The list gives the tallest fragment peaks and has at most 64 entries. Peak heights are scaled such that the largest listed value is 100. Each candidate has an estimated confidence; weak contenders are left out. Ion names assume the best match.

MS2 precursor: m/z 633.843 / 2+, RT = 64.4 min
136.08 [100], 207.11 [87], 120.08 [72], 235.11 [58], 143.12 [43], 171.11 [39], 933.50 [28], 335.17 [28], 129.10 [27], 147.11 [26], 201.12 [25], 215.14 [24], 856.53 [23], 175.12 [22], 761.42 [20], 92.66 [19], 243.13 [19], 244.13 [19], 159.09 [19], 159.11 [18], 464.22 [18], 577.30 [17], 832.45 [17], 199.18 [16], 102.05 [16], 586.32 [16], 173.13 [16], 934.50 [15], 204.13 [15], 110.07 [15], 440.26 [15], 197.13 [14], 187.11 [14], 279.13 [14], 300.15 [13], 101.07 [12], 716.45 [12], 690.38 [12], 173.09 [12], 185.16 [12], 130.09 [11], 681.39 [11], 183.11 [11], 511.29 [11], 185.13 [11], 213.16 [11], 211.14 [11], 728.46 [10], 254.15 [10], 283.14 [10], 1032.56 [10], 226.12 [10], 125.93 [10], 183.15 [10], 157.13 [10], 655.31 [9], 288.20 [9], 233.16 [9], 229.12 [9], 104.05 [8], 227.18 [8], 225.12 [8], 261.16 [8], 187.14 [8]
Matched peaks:
m/z 102.05: imm E
m/z 104.05: imm M
m/z 129.10: y1-H2O
m/z 130.09: y1-NH3
m/z 136.08: imm Y
m/z 147.11: y1
m/z 187.11: y2-NH3
m/z 204.13: y2
m/z 207.11: a2
m/z 226.12: internal-TAA-H2O
m/z 235.11: b2
m/z 244.13: internal-TAA
m/z 335.17: y3
m/z 464.22: y4
m/z 577.30: b6
m/z 690.38: b7
m/z 761.42: y7
m/z 832.45: y8
m/z 933.50: y9
m/z 1032.56: y10
Suggested sequence: AYVTAALLEMGK, very high
PTMs: none
Formula: C57H95N13O17S
Intensity explained: 44%
Bonds covered: 10 of 11
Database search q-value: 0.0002
Protein match: Alpha-2-macroglobulin-like protein 1 (A2ML1, A8K2U0)
Residues: 1099-1110
Observed mass: 1265.671 Da
Residues whose order the peaks leave open: A1-Y2

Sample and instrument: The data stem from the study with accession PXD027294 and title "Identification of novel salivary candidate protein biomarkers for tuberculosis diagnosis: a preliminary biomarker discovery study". The sample analysed here came from Homo sapiens. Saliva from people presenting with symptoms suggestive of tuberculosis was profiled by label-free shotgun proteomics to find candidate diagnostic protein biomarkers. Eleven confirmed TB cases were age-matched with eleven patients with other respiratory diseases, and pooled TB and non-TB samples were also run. Conditions of this sample: material: saliva. The digesting enzyme was trypsin. Mass spectrometer: Q Exactive. Fragmentation method: HCD.